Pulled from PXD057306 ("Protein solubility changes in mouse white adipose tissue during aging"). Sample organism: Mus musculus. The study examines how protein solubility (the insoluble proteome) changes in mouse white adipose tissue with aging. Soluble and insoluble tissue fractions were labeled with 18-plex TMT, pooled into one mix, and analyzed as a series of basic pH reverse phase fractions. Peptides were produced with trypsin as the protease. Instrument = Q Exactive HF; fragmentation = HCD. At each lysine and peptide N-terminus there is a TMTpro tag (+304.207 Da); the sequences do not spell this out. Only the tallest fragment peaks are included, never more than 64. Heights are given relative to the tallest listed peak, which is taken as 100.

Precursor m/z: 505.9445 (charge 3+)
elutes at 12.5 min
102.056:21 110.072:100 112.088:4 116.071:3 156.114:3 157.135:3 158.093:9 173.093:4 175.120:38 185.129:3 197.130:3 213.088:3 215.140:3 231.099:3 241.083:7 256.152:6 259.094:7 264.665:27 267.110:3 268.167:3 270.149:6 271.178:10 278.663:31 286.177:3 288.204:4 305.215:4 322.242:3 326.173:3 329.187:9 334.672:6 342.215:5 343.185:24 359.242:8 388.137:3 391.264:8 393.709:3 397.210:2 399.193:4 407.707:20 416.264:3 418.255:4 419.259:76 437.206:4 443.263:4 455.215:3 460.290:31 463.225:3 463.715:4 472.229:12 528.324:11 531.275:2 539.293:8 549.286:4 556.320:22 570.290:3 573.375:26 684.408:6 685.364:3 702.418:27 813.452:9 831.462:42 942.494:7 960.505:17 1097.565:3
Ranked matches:
#1 NHEEEITALR (confident)
Chemical formula: C58[13C]7H107N17[15N]2O22; Matched intensity: 89%; Bond coverage: 9 of 9; Protein: Keratin, type I cytoskeletal 19 (Krt19, P19001)
Assignments: imm. E 102.056; imm. H 110.072; imm. R-NH3 112.088; internal-AL-CO 157.135; y1-NH3 158.093; internal-TA 173.093; y1 175.120; internal-AL 185.129; internal-IT-H2O 197.130; internal-IT 215.140; internal-EE-CO 231.099; internal-EE-H2O 241.083; internal-EE 259.094; internal-HE 267.110; internal-ITA-H2O 268.167; b2-NH3^2+ 270.149; y2-NH3 271.178; b2^2+ 278.663; internal-ITA 286.177; y2 288.204; whole tag 305.215; b3-NH3^2+ 334.672; y3-NH3 342.215; b3^2+ 343.185; y3 359.242; internal-EEE 388.137; a1 391.264; b4-NH3^2+ 399.193; b4^2+ 407.707; b1 419.259; y4-NH3 443.263; y4 460.290; b5-H2O^2+ 463.225; b5-NH3^2+ 463.715; b5^2+ 472.229; a2 528.324; b2-NH3 539.293; y9^2+ 549.286; b2 556.320; b7-H2O^2+ 570.290; y5 573.375; y6-H2O 684.408; b3 685.364; y6 702.418; y7-H2O 813.452; y7 831.462; y8-H2O 942.494; y8 960.505; y9 1097.565